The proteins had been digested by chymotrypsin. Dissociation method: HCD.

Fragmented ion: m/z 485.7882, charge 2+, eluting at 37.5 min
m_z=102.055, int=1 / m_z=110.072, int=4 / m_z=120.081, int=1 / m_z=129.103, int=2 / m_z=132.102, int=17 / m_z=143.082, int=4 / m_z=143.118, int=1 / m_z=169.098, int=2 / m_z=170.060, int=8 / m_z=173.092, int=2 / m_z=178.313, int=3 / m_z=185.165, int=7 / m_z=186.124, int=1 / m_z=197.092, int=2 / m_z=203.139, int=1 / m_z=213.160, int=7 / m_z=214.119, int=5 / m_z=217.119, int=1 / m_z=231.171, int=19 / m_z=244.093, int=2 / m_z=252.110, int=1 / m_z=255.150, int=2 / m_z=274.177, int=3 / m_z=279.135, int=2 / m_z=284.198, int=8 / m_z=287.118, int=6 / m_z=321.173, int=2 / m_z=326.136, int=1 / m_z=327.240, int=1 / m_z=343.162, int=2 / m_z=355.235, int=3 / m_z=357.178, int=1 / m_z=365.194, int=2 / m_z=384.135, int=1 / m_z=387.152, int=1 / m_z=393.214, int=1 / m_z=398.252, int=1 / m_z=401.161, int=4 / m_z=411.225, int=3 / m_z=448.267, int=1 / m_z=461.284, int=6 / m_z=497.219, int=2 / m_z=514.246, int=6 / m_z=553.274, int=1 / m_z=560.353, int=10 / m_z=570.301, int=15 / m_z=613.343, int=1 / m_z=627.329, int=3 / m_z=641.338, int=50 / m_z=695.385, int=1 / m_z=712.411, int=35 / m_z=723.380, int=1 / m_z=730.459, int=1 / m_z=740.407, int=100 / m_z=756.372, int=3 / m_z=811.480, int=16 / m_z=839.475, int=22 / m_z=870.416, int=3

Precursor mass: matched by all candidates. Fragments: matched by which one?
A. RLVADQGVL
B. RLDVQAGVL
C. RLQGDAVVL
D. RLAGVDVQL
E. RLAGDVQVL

C fits best. b and y ions matched in the spectrum: 4 for A, 4 for B, 8 for C, 3 for D and 5 for E.

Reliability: near certain, 99%
Identified fragments: y1 = 132.102; y2 = 231.171; b3 = 398.252; b5 = 570.301; b6 = 641.338; b6^2 = 321.173; b7 = 740.407; b8 = 839.475; y2-H2O = 213.160; b5-NH3 = 553.274; b7-NH3 = 723.380; a6 = 613.343; a7 = 712.411; a8 = 811.480; GDA internal = 244.093; GDAV internal = 343.162